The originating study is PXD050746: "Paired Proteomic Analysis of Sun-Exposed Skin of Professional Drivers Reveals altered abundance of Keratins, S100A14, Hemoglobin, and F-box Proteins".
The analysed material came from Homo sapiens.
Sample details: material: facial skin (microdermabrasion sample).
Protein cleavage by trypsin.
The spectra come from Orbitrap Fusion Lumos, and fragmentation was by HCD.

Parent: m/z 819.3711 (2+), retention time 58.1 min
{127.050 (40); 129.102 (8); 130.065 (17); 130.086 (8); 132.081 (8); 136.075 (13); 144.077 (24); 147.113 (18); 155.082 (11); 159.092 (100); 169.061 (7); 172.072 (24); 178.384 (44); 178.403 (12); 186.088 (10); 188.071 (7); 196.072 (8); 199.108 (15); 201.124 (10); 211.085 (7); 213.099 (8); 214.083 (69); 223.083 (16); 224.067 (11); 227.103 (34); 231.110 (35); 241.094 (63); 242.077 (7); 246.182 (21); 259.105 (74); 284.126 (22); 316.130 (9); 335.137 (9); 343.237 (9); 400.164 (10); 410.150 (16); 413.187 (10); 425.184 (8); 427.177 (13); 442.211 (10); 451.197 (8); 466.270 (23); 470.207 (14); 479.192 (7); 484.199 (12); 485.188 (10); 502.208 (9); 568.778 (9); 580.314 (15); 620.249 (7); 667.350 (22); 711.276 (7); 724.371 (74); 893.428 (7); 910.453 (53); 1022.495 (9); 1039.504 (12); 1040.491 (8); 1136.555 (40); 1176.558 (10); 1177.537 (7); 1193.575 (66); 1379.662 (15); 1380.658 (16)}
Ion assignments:
- y1-H2O, 129.102
- y1-NH3, 130.086
- Y immonium, 136.075
- a1, 144.077
- y1, 147.113
- internal GP, 155.082
- W immonium, 159.092
- b1, 172.072
- internal PE-CO, 199.108
- internal PE, 227.103
- a2, 231.110
- b2-H2O, 241.094
- b2-NH3, 242.077
- y2, 246.182
- b2, 259.105
- internal GPE, 284.126
- internal EW, 316.130
- internal NGY, 335.137
- internal PEW, 413.187
- b3-H2O, 427.177
- y4, 466.270
- internal WGPE, 470.207
- b4-H2O, 484.199
- b4-NH3, 485.188
- b4, 502.208
- y10^2, 568.778
- y5, 580.314
- y6, 667.350
- b6-NH3, 711.276
- y7, 724.371
- y8-NH3, 893.428
- y8, 910.453
- y9, 1039.504
- y10, 1136.555
- y11-NH3, 1176.558
- y11, 1193.575
- y12, 1379.662
- y12+i, 1380.658
Possible peptides: {"(cam)-NSWGPEWGSNGYVK": "75%"}
Precursor neutral mass: 1636.728 Da